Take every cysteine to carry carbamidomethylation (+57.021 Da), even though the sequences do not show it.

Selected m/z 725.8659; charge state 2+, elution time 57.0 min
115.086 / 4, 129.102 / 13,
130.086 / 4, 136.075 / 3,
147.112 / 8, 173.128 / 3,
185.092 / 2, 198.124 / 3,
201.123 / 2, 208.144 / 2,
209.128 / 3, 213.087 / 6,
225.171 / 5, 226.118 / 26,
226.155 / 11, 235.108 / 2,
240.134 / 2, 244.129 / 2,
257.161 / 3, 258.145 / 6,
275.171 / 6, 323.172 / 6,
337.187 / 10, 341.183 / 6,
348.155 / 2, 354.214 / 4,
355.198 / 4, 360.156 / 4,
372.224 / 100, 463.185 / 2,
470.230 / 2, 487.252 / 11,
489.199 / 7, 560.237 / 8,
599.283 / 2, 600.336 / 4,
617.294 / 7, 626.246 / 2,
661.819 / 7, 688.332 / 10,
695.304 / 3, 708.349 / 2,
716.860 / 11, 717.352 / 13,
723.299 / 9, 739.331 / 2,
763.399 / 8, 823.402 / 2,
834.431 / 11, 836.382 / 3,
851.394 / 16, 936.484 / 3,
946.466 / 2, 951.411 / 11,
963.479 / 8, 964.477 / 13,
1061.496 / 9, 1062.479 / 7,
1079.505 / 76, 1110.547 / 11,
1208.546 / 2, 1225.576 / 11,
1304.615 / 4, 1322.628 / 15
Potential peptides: {"KPDFEAYIDPQK": "very high"}
Mods: none
Explained intensity: 91%
Cleavages seen: 11 of 11
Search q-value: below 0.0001
Observed mass: 1449.717 Da
What each peak is:
115.086 / 4 "?", 129.102 / 13 "y1-H2O+",
130.086 / 4 "y1-NH3+", 136.075 / 3 "immonium Y",
147.112 / 8 "y1+", 173.128 / 3 "?",
185.092 / 2 "internal PD-CO", 198.124 / 3 "internal PQ-CO",
201.123 / 2 "?", 208.144 / 2 "b2-H2O+",
209.128 / 3 "b2-NH3+", 213.087 / 6 "internal PD",
225.171 / 5 "?", 226.118 / 26 "internal PQ",
226.155 / 11 "b2+", 235.108 / 2 "internal AY",
240.134 / 2 "?", 244.129 / 2 "?",
257.161 / 3 "y2-H2O+", 258.145 / 6 "y2-NH3+",
275.171 / 6 "y2+", 323.172 / 6 "b3-H2O+",
337.187 / 10 "?", 341.183 / 6 "b3+",
348.155 / 2 "internal FEA", 354.214 / 4 "y3-H2O+",
355.198 / 4 "y3-NH3+", 360.156 / 4 "internal PDF",
372.224 / 100 "y3+", 463.185 / 2 "internal DFEA",
470.230 / 2 "?", 487.252 / 11 "y4+",
489.199 / 7 "internal PDFE", 560.237 / 8 "internal PDFEA",
599.283 / 2 "b5-H2O+", 600.336 / 4 "y5+",
617.294 / 7 "b5+", 626.246 / 2 "?",
661.819 / 7 "y11++", 688.332 / 10 "b6+",
695.304 / 3 "?", 708.349 / 2 "?",
716.860 / 11 "p-H2O++", 717.352 / 13 "p-NH3++",
723.299 / 9 "internal PDFEAY", 739.331 / 2 "?",
763.399 / 8 "y6+", 823.402 / 2 "a7+",
834.431 / 11 "y7+", 836.382 / 3 "?",
851.394 / 16 "b7+", 936.484 / 3 "a8+",
946.466 / 2 "b8-H2O+", 951.411 / 11 "?",
963.479 / 8 "y8+", 964.477 / 13 "b8+",
1061.496 / 9 "b9-H2O+", 1062.479 / 7 "b9-NH3+",
1079.505 / 76 "b9+", 1110.547 / 11 "y9+",
1208.546 / 2 "y10-NH3+", 1225.576 / 11 "y10+",
1304.615 / 4 "b11+", 1322.628 / 15 "y11+"

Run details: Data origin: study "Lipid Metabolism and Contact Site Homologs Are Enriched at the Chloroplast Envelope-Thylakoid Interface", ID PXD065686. Species sampled: Lathyrus oleraceus. Conditions of this sample: material: chloroplast membrane fraction; extract: sucrose gradient membrane fraction, in-gel tryptic digest. Proteins were digested with trypsin. Measured on Orbitrap Eclipse.